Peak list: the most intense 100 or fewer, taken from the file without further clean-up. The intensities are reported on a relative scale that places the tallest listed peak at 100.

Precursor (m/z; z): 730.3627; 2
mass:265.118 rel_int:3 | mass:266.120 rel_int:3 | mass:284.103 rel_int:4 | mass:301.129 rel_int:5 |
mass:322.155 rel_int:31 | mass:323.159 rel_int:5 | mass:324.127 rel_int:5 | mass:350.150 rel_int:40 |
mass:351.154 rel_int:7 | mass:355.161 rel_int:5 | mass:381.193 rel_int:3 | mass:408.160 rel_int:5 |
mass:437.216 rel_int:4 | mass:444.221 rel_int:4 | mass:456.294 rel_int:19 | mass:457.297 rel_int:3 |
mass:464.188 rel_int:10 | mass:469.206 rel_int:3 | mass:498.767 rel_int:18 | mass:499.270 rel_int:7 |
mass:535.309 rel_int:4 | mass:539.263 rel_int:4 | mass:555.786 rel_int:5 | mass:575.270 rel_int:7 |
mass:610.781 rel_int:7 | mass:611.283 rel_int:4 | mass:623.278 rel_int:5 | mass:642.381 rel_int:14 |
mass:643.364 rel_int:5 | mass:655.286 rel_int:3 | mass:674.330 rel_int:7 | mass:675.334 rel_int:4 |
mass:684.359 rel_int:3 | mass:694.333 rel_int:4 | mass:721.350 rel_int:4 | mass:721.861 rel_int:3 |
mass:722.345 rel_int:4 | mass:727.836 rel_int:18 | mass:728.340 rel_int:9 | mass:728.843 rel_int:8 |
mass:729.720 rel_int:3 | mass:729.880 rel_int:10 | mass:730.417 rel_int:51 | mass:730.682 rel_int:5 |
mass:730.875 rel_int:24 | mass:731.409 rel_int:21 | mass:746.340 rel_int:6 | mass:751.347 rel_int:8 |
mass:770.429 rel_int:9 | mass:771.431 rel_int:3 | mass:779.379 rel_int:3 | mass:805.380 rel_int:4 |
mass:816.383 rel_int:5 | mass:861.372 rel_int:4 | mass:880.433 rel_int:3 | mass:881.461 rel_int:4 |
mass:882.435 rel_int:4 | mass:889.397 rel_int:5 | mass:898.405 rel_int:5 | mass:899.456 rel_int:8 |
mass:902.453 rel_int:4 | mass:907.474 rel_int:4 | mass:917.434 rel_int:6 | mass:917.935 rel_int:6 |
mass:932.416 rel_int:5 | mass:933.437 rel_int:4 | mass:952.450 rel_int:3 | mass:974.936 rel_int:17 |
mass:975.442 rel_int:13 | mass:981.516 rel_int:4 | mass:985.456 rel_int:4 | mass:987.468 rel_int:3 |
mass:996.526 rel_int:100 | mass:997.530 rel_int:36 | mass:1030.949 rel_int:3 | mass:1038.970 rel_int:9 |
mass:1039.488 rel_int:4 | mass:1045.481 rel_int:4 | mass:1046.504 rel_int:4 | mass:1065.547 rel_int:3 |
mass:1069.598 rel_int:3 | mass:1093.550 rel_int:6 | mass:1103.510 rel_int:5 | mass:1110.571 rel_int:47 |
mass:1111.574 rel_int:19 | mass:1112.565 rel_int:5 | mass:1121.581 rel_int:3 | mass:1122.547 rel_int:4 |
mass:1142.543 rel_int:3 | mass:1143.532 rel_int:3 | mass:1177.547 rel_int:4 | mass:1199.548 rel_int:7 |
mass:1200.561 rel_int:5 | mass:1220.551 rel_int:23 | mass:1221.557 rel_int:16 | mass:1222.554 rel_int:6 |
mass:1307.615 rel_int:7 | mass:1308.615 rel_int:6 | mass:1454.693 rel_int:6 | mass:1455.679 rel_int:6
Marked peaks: 996.526 y8 | 1110.571 y9 | 350.150 b2 | 997.530 y8+i | 322.155 a2 | 456.294 y4 | 1111.574 y9+i | 498.767 y8^2 | 642.381 y5 | 464.188 b3 | 770.429 y6 | 499.270 y8^2+i | 351.154 b2+i | 1093.550 y9-NH3 | 301.129 internal WN | 555.786 y9^2 | 323.159 a2+i | 355.161 internal PEQ | 881.461 y7-H2O | 721.350 p-H2O^2 | 882.435 y7-NH3 | 469.206 internal NPEQ | 457.297 y4+i | 771.431 y6+i
Rank 1: YWNPEQWPLAR
Estimated confidence: 99%
Intensity explained: 44% | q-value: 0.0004 | From protein: Radical SAM domain protein (MXAN_5510, Q1D120) | Cleavage: one end was not made by the enzyme | Residues whose order the peaks leave open: Y1-W2, P4-E5, P8-R11

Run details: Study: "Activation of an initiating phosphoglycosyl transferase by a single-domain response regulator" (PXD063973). The sample originates from Myxococcus xanthus DK 1622. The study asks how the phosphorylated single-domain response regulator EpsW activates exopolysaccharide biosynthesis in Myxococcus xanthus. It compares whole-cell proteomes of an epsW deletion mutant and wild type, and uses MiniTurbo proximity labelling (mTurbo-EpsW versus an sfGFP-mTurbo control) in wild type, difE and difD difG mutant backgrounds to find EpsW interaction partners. Recorded for this sample: strain: DK1622 background; material: cells. Digestion was done with trypsin. Instrument and fragmentation method: Orbitrap Exploris 480, HCD.